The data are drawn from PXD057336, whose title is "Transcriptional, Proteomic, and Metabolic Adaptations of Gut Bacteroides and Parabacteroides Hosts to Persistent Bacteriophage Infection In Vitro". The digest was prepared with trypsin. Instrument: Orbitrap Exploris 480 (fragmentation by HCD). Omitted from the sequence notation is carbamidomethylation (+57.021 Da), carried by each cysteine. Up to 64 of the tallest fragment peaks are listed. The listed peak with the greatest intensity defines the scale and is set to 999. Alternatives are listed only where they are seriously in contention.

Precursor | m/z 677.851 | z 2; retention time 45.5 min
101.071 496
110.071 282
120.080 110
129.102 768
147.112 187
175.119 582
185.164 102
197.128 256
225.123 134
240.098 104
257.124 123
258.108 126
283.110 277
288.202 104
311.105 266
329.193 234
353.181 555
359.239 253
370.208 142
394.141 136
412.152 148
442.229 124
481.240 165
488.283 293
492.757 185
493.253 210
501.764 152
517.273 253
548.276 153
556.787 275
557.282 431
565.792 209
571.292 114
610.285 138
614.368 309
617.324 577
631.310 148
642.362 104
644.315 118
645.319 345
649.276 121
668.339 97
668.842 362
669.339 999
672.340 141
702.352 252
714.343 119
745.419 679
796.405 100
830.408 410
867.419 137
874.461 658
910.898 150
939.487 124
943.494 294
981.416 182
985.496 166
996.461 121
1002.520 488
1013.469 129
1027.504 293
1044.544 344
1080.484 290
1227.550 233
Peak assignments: parent-17^2+ = 669.339, y6 = 745.419, y7 = 874.461, y1 = 175.119, y5 = 617.324, b3 = 353.181, immonium Q = 101.071, y8 = 1002.520, y9-17^2+ = 557.282, parent-18^2+ = 668.842, y4 = 488.283, y9-18^2+ = 556.787, a2 = 197.128, y3 = 359.239, y8-17^2+ = 493.253, y9^2+ = 565.792, y8-18^2+ = 492.757, y8-17 = 985.496, b4 = 481.240, y8^2+ = 501.764, int(IQQ) = 370.208, b5 = 610.285, b7 = 867.419, b2 = 225.123, int(QE) = 258.108, int(QQ) = 257.124, b8 = 996.461, int(QE-18) = 240.098, y2 = 288.202
Suggested sequence: (pyro)-QIQQEKEEAIR (0.99)
Modifications: cyclisation to pyroglutamate on the N-terminus | Matched intensity: 55% | From protein: ATP synthase subunit b (atpF, A0A139LI99) | Protein positions: 112-122 | Precursor neutral mass: 1353.687 Da
Likely interfering peptide: M(ox)YTIQANPSGTR (2+, m/z 677.82): b2 = 311.105, b3 = 412.152, y5 = 517.273, y6 = 631.310, y7 = 702.352, y8 = 830.408, y9 = 943.494, y10 = 1044.544